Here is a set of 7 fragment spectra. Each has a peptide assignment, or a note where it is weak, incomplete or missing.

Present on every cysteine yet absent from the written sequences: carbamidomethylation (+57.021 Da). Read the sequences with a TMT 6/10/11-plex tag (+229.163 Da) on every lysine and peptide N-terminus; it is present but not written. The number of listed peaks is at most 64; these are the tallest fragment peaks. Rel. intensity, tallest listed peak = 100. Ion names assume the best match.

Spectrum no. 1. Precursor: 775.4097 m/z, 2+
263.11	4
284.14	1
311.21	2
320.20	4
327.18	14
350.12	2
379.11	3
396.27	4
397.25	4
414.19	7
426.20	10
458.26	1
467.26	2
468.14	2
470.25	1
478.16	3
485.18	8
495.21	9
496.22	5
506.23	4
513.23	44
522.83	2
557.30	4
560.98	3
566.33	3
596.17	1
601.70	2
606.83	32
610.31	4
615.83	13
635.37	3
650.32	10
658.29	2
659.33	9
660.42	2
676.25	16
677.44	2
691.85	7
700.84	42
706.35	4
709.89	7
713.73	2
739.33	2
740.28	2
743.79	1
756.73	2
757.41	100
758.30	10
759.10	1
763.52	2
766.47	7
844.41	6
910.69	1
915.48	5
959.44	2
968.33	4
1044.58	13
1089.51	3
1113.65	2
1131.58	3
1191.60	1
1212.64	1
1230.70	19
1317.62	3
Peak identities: 320.20 (y3) | 506.23 (y5) | 635.37 (y6) | 706.35 (y7) | 844.41 (b6) | 915.48 (b7) | 1044.58 (b8) | 1131.58 (b9) | 1230.70 (b10) | 1317.62 (b11) | 1113.65 (b9-H2O) | 1212.64 (b10-H2O) | 766.47 (parent-H2O++)
Candidate: ELDSGLAESVSTL
Match probability: 90%
Other candidates: none found
Explained intensity: 15%

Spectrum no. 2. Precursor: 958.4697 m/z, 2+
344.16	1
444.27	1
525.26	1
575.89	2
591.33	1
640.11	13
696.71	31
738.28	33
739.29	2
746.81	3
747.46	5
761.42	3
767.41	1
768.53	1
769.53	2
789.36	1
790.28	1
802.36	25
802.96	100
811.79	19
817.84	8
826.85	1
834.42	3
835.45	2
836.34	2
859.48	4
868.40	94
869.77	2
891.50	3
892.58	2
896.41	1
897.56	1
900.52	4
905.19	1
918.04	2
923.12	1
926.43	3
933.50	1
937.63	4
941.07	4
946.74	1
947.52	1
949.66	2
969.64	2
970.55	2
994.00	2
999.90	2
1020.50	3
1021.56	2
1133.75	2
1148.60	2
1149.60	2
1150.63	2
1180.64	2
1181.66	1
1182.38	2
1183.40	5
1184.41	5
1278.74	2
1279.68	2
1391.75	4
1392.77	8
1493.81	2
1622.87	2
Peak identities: 891.50 (b5) | 1020.50 (b6) | 1149.60 (b7) | 1278.74 (b8) | 1391.75 (b9) | 761.42 (b4-NH3) | 949.66 (parent-H2O++) | 892.58 (b5 isotope) | 1150.63 (b7 isotope) | 1279.68 (b8 isotope)
Candidate: YQQELEEEITELY
Match probability: 85%
Other candidates: none found
Explained intensity: 6%

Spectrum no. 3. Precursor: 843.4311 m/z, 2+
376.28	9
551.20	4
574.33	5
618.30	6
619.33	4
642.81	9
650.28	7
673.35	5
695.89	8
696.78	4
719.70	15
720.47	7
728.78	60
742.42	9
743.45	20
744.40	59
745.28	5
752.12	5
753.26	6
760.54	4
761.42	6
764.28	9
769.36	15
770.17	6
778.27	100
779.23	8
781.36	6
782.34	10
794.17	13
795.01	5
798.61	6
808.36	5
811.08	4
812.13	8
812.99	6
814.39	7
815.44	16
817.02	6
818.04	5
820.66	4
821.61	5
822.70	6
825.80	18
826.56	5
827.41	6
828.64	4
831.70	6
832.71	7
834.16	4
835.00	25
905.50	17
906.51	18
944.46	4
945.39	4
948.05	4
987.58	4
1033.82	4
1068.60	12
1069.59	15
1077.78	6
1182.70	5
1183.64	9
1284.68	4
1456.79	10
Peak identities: 618.30 (y6) | 781.36 (y7) | 944.46 (y8) | 742.42 (b5) | 905.50 (b6) | 1068.60 (b7) | 1182.70 (b8) | 764.28 (y7-NH3)
Candidate: QVGDLYYNTGDVL
Match probability: 75%
Other candidates: none found

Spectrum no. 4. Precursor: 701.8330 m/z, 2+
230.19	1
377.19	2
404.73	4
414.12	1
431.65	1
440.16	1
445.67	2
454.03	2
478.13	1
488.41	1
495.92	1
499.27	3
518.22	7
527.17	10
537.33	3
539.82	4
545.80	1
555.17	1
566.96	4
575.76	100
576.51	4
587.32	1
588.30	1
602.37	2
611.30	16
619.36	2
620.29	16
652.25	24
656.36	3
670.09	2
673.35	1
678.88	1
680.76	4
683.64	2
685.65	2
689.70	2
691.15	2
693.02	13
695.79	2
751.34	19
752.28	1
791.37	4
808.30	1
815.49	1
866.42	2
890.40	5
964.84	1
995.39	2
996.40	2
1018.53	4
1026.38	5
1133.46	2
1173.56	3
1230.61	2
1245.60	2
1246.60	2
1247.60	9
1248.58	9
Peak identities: 751.34 (y6) | 1026.38 (y8) | 537.33 (b2) | 652.25 (b3) | 404.73 (b4++) | 518.22 (b6++) | 575.76 (b7++) | 611.30 (b8++) | 791.37 (b4-NH3) | 890.40 (b5-NH3) | 1018.53 (b6-NH3) | 1133.46 (b7-NH3) | 693.02 (parent-H2O++) | 752.28 (y6 isotope)
Candidate: FCDRVQDAY
Match probability: 99%
Other candidates: none found
Explained intensity: 64% | Taxon: Rattus norvegicus

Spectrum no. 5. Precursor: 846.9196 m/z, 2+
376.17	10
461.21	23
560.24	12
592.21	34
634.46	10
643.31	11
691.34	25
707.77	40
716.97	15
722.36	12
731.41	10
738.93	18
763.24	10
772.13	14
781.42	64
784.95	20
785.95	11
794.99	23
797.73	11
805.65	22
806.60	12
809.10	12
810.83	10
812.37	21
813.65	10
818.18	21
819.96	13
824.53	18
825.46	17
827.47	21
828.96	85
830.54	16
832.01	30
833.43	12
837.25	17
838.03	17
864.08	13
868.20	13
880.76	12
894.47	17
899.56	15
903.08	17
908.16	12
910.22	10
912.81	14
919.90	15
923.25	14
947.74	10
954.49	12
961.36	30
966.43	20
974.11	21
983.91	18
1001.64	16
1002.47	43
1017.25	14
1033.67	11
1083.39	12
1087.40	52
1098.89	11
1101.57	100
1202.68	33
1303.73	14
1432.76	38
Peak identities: 592.21 (y5) | 691.34 (y6) | 1033.67 (y10) | 1002.47 (b8) | 1101.57 (b9) | 1202.68 (b10) | 1303.73 (b11) | 1432.76 (b12) | 838.03 (parent-H2O++)
Candidate: IDSDGDGLVTTEEL
Match probability: 99%
Other candidates: none found
Explained intensity: 24%

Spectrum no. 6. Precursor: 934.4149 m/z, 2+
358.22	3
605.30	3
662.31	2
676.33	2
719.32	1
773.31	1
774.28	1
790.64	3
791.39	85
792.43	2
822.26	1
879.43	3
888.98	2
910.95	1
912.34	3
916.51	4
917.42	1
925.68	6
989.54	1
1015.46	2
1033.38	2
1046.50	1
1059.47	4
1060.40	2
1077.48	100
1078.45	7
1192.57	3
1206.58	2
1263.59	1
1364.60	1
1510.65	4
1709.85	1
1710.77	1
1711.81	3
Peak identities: 662.31 (y7) | 879.43 (y9) | 1077.48 (y11) | 1192.57 (y12) | 1510.65 (y15) | 358.22 (b1) | 676.33 (b4) | 791.39 (b5) | 1046.50 (b8) | 1206.58 (b9) | 1364.60 (b11) | 1059.47 (y11-H2O) | 925.68 (parent-H2O++) | 792.43 (b5 isotope) | 1078.45 (y11 isotope)
Candidate: QSCADPTGCGTGSNAR
Match probability: 99%
Other candidates: none found
Explained intensity: 86% | Taxon: Rattus norvegicus

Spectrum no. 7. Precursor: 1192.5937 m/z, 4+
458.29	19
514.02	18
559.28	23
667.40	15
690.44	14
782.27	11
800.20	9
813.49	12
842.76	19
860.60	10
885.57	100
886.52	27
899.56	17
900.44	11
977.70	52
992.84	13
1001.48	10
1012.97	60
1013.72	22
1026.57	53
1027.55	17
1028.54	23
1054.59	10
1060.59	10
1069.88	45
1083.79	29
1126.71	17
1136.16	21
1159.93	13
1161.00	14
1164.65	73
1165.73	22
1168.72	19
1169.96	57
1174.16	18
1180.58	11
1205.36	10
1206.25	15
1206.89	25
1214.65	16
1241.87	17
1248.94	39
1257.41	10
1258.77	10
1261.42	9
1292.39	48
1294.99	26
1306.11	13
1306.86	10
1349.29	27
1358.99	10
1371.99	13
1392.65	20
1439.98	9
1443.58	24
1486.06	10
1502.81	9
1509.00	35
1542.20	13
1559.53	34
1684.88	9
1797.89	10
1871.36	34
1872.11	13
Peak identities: 667.40 (y4) | 782.27 (y5) | 1026.57 (y7) | 514.02 (y7++) | 813.49 (y12++) | 1126.71 (y18++) | 1169.96 (y19++) | 1248.94 (y21++) | 1292.39 (y22++) | 1349.29 (y23++) | 1392.65 (y24++) | 1486.06 (y26++) | 1542.20 (y27++) | 885.57 (b5) | 1168.72 (b8) | 1684.88 (b12) | 1258.77 (b21++) | 1371.99 (b23++) | 1871.36 (b32++) | 1797.89 (b13 or b31++) | 886.52 (b5 isotope) | 1027.55 (y7 isotope)
Candidate: LQWDIPGECQEVIDASLSSASLLAN[Deamidated]DVDLHSFPFDSFGK
Match probability: 65%
Other candidates: none found

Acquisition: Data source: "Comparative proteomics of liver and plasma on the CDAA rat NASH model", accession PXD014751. In terms of species, the sample is from Rattus norvegicus. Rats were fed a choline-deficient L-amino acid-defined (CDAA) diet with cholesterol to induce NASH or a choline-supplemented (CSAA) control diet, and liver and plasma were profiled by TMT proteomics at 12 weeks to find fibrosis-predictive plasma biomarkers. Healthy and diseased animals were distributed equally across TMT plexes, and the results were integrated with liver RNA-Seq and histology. Experimental condition: strain: Han Wistar (RjHan:WI); time: 12 weeks on diet; diet: CDAA and CSAA animals mixed in one TMT plex. Digestion: trypsin. How were the spectra acquired? On Orbitrap Fusion Lumos, using CID. The fragment scans are low resolution (about ±0.5 m/z).